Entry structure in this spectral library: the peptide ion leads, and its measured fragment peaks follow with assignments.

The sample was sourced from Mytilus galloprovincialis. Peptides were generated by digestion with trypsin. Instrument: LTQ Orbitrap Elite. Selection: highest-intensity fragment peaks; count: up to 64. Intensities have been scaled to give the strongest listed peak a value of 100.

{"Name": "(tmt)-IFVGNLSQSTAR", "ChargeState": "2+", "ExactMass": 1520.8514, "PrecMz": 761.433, "mzs": [101.071,116.070,120.081,158.092,175.119,188.160,200.139,216.098,219.149,229.186,230.170,246.156,247.144,248.180,253.242,255.248,257.255,259.261,261.269,271.140,315.260,343.254,347.204,351.311,417.210,434.236,457.251,462.328,490.323,531.295,561.396,589.392,632.299,646.413,649.328,732.464,845.547,859.430,873.540,876.453,933.475,942.559,960.570,1014.530,1032.065,1032.546,1088.628,1136.590,1149.604,1161.586,1175.659,1179.613,1255.632,1292.698,1320.706,1329.703,1345.719,1347.718,1349.729,1350.711,1363.737,1364.736,1366.740,1367.743], "intensities": [3,2,3,4,12,4,1,3,2,2,54,2,1,1,29,2,33,2,37,2,22,22,1,2,3,4,3,4,20,2,2,12,2,11,7,4,4,2,6,3,25,4,7,1,1,16,2,2,1,4,2,50,2,16,5,1,4,15,2,4,17,100,19,20], "assignment": ["Q immonium","","F immonium","y1-NH3","y1","","","","","","intact tag","y2","","","","","","","","internal-VGN","a1","b1","y3","","y4-NH3","y4","","a2","b2","","a3","b3","y6-NH3","b4","y6","","a6","y8-NH3","b6","y8","y9","b7-H2O","b7","y10-H2O","","y10","b8","","","","b9","y11","","","","","","","","","","","",""]}
Posterior probability: 99%

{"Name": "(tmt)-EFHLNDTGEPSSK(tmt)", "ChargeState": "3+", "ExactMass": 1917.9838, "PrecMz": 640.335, "mzs": [102.055,110.071,136.076,157.097,175.119,185.092,230.077,230.170,248.182,253.241,257.254,259.274,285.135,330.271,359.212,376.275,436.775,463.306,478.285,506.280,539.603,550.338,556.352,560.709,579.760,615.343,624.586,629.384,643.338,647.391,704.478,728.427,748.418,756.426,758.425,764.639,770.168,776.439,833.455,870.466,887.033,901.553,905.993,934.503,939.578,965.207,985.489,1049.535,1065.513,1122.625,1142.711,1157.520,1175.237,1227.579,1239.553,1272.601,1296.281,1315.669,1395.427,1482.213,1614.020,1626.409,1800.863,1845.740], "intensities": [3,28,3,3,2,2,5,25,3,35,36,44,2,2,22,14,2,22,11,67,2,43,2,2,2,17,2,4,78,100,2,4,2,9,2,2,2,4,15,4,2,2,2,7,2,3,5,3,2,3,3,2,3,3,3,3,3,3,3,3,3,3,3,3], "assignment": ["E immonium","H immonium","","internal-PS-CO","","internal-PS","internal-ND","intact tag","","","","","internal-FH","","b1","y1","","y2","a2","b2","","y3","","","","a3","","y4-H2O","b3","y4","","a4","","b4","y5-H2O","","","y5","y6","b5","","","","y7","","","b6","y8","","","","","","","","b9","","","","","","","",""]}
Posterior probability: 99%

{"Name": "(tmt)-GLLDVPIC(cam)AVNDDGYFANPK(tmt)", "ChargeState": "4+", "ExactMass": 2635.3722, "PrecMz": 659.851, "mzs": [110.071,120.080,133.042,136.075,183.148,221.074,225.282,230.077,230.169,232.075,238.842,243.133,248.180,253.241,255.260,257.254,261.267,280.164,293.560,349.977,371.174,376.275,400.273,402.125,432.226,473.327,473.803,499.859,502.168,506.045,506.911,513.356,524.786,528.622,541.283,587.370,628.385,644.316,686.386,699.458,727.452,734.946,754.472,799.177,805.470,824.503,831.912,845.450,861.995,937.584,1022.153,1027.074,1077.635,1102.070,1133.074,1168.655,1196.619,1267.727,1379.813,1685.529,1769.721,1862.979,1898.865,1934.737], "intensities": [17,29,4,16,5,2,2,3,13,7,2,2,6,21,21,19,19,6,2,3,5,15,7,3,3,56,2,2,3,2,3,5,3,2,3,8,100,3,3,9,67,3,3,3,5,6,3,3,2,14,3,3,4,3,3,6,4,3,3,4,4,4,4,4], "assignment": ["","F immonium","C(cam) immonium","Y immonium","","","","internal-ND","intact tag","internal-C(cam)A","","","","","","","","","","","internal-PIC(cam)","y1","b2","internal-NDDG","","y2","","","","","","b3","","","","y3","b4","","","a5","b5","","","","y5","b6","","","","b7","","","","","","b9","","b10","","","","","",""]}
Posterior probability: 99%

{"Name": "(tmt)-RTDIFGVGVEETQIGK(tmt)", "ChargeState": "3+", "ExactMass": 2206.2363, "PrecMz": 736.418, "mzs": [101.071,102.055,110.071,120.081,136.076,175.119,197.129,213.088,224.104,230.114,230.170,253.242,257.255,261.269,376.276,433.297,472.296,515.337,546.381,555.331,585.321,586.416,602.346,614.409,643.437,657.411,659.470,674.441,698.398,740.798,775.486,839.522,856.543,902.508,905.844,919.523,967.600,990.594,1015.554,1033.572,1047.621,1051.632,1058.581,1070.500,1075.616,1146.686,1163.967,1174.666,1275.715,1303.732,1304.489,1312.072,1336.024,1432.759,1434.160,1515.804,1551.447,1553.987,1685.376,1719.775,1779.768,1782.977,1801.233,1860.707], "intensities": [7,7,16,15,24,8,6,6,7,6,56,60,73,86,30,100,7,6,79,6,6,8,8,14,14,6,7,19,7,6,21,6,9,9,6,36,7,26,7,5,10,6,10,13,33,28,6,6,10,6,7,6,6,11,6,7,8,8,9,8,7,8,7,7], "assignment": ["Q immonium","E immonium","","F immonium","","","","","","","intact tag","","","","y1","y2","","","y3","","b3-NH3","","b3","","","y4-NH3","","y4","b4-NH3","","y5","","","","","b6","","","y7-H2O","y7","a8","","b8-NH3","","b8","a9","","b9","","b10","","","","b11","","b12-H2O","","","","","","","",""]}
Posterior probability: 99%

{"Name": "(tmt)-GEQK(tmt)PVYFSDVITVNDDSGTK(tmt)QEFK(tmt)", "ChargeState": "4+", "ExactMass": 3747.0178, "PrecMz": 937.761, "mzs": [110.072,132.142,136.076,173.129,176.160,197.129,230.170,239.113,251.248,253.255,255.261,261.269,268.801,287.192,304.688,350.137,366.370,376.277,416.236,429.089,432.382,438.710,513.343,523.346,544.293,596.008,628.453,652.387,724.941,745.428,747.432,756.376,756.431,780.446,822.239,854.969,881.498,901.549,1007.094,1085.406,1089.174,1097.671,1104.600,1161.924,1225.666,1229.510,1235.042,1260.728,1261.451,1295.780,1340.709,1383.806,1452.733,1568.765,1570.780,1609.853,1612.842,1708.911,1726.885,1729.922,1737.276,1769.883,1771.897,1927.000], "intensities": [5,4,5,4,6,7,67,4,58,4,75,100,3,6,4,4,4,10,6,3,4,4,4,17,9,4,4,10,4,6,9,4,4,20,4,11,5,16,5,5,5,7,5,6,12,5,6,7,7,8,20,9,13,7,8,39,7,10,27,10,7,8,9,16], "assignment": ["","","Y immonium","","","","intact tag","","","","","","","b1","","internal-FSD","","y1","b2","","","","","y2","b3","","","y3","","","","","","y4","","b11++","","b4","","","","b6","","","","","","b7","","y7","","","","","","b10","y10","b11","y11","","","","","y13"]}
Posterior probability: 99%

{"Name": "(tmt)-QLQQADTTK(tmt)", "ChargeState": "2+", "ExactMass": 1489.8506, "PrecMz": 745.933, "mzs": [112.590,146.708,176.159,178.228,186.152,188.159,195.050,197.517,230.170,251.247,255.261,259.274,268.558,281.137,281.848,302.197,317.409,330.234,349.305,352.075,358.228,370.911,376.276,389.075,406.472,429.088,443.316,444.302,463.600,471.312,477.326,543.575,571.373,578.372,599.371,693.396,699.433,727.429,764.432,798.463,875.483,879.265,892.495,913.497,939.832,990.029,1003.525,1014.541,1020.542,1098.559,1115.589,1133.633,1179.584,1227.799,1261.682,1315.715,1316.704,1317.689,1318.708,1332.738,1333.732,1335.741,1376.154,1460.850], "intensities": [3,2,3,3,3,7,3,3,65,87,94,100,3,3,3,3,4,21,7,3,57,3,21,3,3,8,8,3,4,23,12,4,7,20,25,12,8,32,28,8,5,4,31,26,5,4,13,7,12,6,5,23,4,5,11,5,13,6,7,17,64,48,5,5], "assignment": ["","","","","","","","","intact tag","","","","","","","","","a1","","","b1","","y1","","","","a2","","","b2","y2","","a3","y3","b3","y4","a4","b4","y5","b5","","","y6","b6","","","y7-NH3","b7","y7","b8-NH3","b8","y8","","","","","","","","","","","",""]}
Posterior probability: 99%